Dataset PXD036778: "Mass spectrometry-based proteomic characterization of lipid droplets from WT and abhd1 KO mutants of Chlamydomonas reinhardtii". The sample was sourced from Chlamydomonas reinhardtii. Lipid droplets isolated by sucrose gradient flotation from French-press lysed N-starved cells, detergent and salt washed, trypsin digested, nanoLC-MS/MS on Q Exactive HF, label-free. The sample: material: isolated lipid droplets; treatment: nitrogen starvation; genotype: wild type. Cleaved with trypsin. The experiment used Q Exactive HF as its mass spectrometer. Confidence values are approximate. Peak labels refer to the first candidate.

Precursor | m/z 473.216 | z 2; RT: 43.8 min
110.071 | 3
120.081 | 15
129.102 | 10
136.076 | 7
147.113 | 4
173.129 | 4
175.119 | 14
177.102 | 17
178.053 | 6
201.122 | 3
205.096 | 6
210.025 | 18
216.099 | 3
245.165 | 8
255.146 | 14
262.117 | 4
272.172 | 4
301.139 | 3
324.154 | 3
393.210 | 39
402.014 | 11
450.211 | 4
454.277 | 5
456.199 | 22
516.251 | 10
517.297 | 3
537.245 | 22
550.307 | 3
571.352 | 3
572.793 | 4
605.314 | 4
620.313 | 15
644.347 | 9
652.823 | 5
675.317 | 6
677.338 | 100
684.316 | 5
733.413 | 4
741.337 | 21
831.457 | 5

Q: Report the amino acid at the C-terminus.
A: R (arginine).

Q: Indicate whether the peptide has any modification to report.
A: Yes, namely oxidation on M7.

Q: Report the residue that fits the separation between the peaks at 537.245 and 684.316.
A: The gap equals 147.071 and corresponds to phenylalanine (F), which has a residue mass of 147.068.

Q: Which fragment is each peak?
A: 175.119 y1+, 450.211 y3+, 537.245 y4+, 684.316 y5+, 741.337 y6+, 205.096 b2+, 262.117 b3+, 620.313 y5-CH4SO+, 677.338 y6-CH4SO+, 177.102 a2+, 120.081 Imm-F

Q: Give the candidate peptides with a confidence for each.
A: GFGFSQM[Oxidation]R
Certainty: 99%

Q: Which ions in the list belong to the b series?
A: b2 and b3.

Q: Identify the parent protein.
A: Yos1-like protein (CHLRE_06g299750v5, A8INW7), residues 30 to 37.

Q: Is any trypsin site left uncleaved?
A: Count: 0.